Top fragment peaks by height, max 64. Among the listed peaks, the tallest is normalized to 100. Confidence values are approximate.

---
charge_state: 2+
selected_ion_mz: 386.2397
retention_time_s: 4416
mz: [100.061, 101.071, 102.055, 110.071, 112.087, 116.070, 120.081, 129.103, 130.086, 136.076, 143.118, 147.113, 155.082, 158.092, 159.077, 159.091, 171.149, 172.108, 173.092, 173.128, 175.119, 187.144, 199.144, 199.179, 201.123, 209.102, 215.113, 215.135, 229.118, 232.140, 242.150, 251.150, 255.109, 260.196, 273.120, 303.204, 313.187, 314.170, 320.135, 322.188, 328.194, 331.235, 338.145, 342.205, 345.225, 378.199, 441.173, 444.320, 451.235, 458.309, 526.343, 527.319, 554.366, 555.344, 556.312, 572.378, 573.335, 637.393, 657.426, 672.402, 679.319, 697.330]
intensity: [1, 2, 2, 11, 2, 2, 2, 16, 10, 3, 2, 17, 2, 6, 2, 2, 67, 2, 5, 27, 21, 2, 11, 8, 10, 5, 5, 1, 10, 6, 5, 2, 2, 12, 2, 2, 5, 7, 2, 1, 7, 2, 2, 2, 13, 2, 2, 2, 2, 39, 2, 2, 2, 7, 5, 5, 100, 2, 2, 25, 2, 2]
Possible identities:
1. VVDLLGR, 98%
Molecular formula: C34H62N10O10
Calculated monoisotopic mass: 770.4650 Da
Precursor error: -0.2 ppm
Cleavages seen: 6 of 6
Fragment ions:
573.335 y5
171.149 a2
458.309 y4
672.402 y6
175.119 y1
345.225 y3
199.144 b2
229.118 internal DL
201.123 internal DL-CO
328.194 y3-NH3
314.170 b3
158.092 y1-NH3
232.140 y2
215.113 y2-NH3
556.312 y5-NH3
112.087 imm(R-NH3)
342.205 internal DLL

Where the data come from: Digested with trypsin. Run on Q Exactive.